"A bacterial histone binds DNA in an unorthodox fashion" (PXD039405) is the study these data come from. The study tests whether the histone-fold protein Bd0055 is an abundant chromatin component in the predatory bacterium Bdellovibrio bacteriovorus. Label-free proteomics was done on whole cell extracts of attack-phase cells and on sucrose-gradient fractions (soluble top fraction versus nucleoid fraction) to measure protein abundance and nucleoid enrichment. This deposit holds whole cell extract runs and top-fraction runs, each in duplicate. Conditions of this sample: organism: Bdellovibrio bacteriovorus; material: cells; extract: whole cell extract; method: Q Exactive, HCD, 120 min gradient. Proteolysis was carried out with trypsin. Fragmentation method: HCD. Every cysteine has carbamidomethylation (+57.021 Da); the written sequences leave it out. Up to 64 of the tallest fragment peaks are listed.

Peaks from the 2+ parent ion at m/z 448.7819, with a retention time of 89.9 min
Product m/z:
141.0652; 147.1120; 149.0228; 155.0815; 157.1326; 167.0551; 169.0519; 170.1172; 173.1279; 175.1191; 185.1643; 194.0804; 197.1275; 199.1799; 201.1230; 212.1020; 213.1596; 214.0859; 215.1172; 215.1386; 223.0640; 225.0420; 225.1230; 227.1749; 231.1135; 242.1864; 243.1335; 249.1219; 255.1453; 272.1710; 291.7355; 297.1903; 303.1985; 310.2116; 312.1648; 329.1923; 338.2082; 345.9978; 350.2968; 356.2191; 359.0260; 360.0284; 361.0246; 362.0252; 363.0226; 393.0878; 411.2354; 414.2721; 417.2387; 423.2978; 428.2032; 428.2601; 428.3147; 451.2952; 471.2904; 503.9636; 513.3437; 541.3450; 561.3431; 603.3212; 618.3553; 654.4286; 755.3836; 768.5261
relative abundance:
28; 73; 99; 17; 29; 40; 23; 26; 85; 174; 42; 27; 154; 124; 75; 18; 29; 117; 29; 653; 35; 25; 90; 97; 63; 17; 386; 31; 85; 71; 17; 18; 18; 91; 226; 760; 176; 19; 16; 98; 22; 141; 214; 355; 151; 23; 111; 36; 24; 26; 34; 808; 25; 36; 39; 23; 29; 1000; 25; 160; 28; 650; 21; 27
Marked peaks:
y1+ +R: 175.1191
y2+ +P: 272.1710
y3+ +G: 329.1923
y4+ +V: 428.2601
y5+ +L: 541.3450
y6+ +I: 654.4286
b2+ +EL: 243.1335
b3+ +I: 356.2191
y2-NH3+: 255.1453
y3-NH3+: 312.1648
y4-NH3+: 411.2354
b2-H2O+: 225.1230
b3-H2O+: 338.2082
b4-H2O+: 451.2952
a2+: 215.1386
int(GP): 155.0815
int(LV-CO): 185.1643
int(LI-CO): 199.1799
int(LV): 213.1596
int(LI): 227.1749
Proposed peptide: ELILVGPR 0.99
Modifications: none
Chemical formula: C41H73N11O11
Calculated mass: 895.5491 Da
Mass error: +0.2 ppm
Share of listed intensity explained: 69%
Bond coverage: 6 of 7
Neutral mass: 895.549 Da